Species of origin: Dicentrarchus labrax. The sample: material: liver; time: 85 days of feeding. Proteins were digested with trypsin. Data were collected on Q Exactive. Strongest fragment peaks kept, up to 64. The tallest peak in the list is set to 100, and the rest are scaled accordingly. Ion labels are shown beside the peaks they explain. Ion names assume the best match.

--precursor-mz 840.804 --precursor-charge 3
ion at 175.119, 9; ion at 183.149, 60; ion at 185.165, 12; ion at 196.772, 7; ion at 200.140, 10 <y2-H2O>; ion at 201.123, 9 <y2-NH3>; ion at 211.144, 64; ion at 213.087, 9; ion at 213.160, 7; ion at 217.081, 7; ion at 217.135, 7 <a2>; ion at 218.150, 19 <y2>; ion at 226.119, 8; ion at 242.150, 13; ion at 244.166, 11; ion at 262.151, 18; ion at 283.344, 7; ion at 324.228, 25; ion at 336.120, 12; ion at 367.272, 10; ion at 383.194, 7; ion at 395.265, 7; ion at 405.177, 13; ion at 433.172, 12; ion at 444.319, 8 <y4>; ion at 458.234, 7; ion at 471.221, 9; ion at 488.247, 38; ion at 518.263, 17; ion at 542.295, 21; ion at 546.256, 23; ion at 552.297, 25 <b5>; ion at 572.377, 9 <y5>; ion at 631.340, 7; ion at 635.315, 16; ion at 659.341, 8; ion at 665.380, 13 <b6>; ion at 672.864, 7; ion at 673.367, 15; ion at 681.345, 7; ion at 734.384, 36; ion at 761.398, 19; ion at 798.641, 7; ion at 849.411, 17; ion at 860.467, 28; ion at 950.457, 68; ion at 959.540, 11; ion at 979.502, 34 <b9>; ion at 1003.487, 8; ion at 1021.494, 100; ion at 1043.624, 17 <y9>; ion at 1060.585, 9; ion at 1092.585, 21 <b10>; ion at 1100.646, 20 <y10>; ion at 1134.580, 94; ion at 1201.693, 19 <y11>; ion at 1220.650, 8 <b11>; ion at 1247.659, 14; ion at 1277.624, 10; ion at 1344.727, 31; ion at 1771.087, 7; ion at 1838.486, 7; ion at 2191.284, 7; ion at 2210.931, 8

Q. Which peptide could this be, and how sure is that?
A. MIVHAIGQELQVTGPFNLQLIAK, probability 0.99

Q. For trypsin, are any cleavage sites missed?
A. No missed cleavages.

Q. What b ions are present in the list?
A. b5, b6, b9, b10 and b11.

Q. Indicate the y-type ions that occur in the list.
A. y2, y4, y5, y9, y10 and y11.